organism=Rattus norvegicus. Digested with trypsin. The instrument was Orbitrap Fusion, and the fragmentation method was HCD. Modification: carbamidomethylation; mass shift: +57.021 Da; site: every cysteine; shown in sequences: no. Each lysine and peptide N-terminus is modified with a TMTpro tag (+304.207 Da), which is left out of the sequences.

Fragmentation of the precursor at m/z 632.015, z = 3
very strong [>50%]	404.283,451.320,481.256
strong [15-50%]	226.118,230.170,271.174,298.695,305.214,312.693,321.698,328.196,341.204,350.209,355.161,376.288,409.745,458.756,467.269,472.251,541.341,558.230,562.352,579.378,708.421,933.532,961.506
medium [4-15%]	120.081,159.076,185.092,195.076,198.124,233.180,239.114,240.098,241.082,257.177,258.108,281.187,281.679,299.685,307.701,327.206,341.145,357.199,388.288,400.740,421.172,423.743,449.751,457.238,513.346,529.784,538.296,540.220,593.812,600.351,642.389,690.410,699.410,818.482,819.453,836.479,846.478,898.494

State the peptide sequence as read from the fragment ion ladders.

The neutral mass calculated from the precursor m/z 632.015 and charge 3+ is 1893.023 Da.

Beginning at water plus a proton (19.018), read the y ions from the C-terminus:
y1 451.320: +432.302 = K(+304.21)
y2 579.378: +128.058 = Q
y3 708.421: +129.043 = E
y4 836.479: +128.058 = Q
y5 933.532: +97.053 = P
MH+ exceeds the last y ion by 960.50, corresponding to a gap, left open

From the N-terminus, the b series, with one proton (1.007) as its origin:
b1 404.283: +403.276 = V with the terminal +304.21
b2 541.341: +137.058 = H
b3 642.389: +101.048 = T
b4 699.410: +57.021 = G
b5 846.478: +147.068 = F
b6 961.506: +115.028 = D

This spectrum was matched to VHTGFDPQEQK, which has a computed mass of 1893.024 Da.

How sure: 99%
Fragment matches:
120.081  imm. F
159.076  internal TG
198.124  internal PQ-CO
226.118  internal PQ
239.114  internal HT
240.098  internal QE-H2O
258.108  internal QE
271.174  b2^2
281.679  y2-NH3^2
305.214  whole tag
312.693  b3-H2O^2
321.698  b3^2
341.145  internal DPQ
341.204  b4-H2O^2
350.209  b4^2
355.161  internal PQE
376.288  a1
404.283  b1
421.172  internal TGFD
423.743  b5^2
451.320  y1
458.756  y5-NH3^2
467.269  y5^2
472.251  b6-H2O^2
481.256  b6^2
513.346  a2
529.784  b7^2
541.341  b2
562.352  y2-NH3
579.378  y2
593.812  b8^2
642.389  b3
690.410  y3-H2O
699.410  b4
708.421  y3
818.482  a5
819.453  y4-NH3
836.479  y4
846.478  b5
933.532  y5
961.506  b6